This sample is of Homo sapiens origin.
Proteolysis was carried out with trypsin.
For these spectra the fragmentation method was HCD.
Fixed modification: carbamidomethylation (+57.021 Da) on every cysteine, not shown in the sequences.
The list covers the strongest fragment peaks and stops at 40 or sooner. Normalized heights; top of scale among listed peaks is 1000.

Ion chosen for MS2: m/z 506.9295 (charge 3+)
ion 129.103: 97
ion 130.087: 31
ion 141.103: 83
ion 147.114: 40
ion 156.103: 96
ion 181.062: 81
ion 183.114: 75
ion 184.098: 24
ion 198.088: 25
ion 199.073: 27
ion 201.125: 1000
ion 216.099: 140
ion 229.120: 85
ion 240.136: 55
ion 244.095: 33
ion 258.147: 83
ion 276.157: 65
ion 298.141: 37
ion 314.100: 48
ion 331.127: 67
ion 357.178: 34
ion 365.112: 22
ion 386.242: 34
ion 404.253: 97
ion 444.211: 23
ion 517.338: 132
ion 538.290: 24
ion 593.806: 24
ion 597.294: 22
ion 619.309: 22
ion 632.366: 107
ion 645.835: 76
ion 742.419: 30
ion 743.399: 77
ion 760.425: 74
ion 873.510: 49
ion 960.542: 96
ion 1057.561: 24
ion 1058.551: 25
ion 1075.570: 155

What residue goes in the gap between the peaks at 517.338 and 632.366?
The gap amounts to 115.028; the matching residue is aspartate (D) at residue mass 115.027.

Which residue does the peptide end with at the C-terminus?
It is lysine (K).

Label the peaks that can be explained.
ion	m/z
y1 +K	147.114
y2 +Q(+0.98)	276.157
y3 +K	404.253
y4 +I	517.338
y5 +D	632.366
y6 +Q	760.425
y7 +L	873.510
y8 +S	960.542
y9 +D	1075.570
y9++	538.290
y11++ +SQ	645.835
b2 +DI	229.120
b4 +SQ	444.211
y1-H2O	129.103
y1-NH3	130.087
y2-H2O	258.147
y3-H2O	386.242
y6-H2O	742.419
y6-NH3	743.399
y9-H2O	1057.561
y9-NH3	1058.551
y10-NH3++	593.806
b3-H2O	298.141
a2	201.125
SQ-H2O internal	198.088
SQ internal	216.099
QD internal	244.095
SQD internal	331.127
LQD internal	357.178

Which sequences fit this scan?
DISQDSLQDIKQ(+0.98)K
Estimated confidence: secure

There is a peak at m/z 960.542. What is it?
Ion: y8. m/z: 960.542. Corresponds to the last 8 residues (SLQDIKQK), charge 1+.

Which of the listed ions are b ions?
b2 and b4.

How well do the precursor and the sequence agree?
We calculate m/z 506.9264, so the error is +6.2 ppm.

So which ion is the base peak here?
The signal at m/z 201.125 is annotated a2: the first 2 residues (DI), charge 1+, minus CO.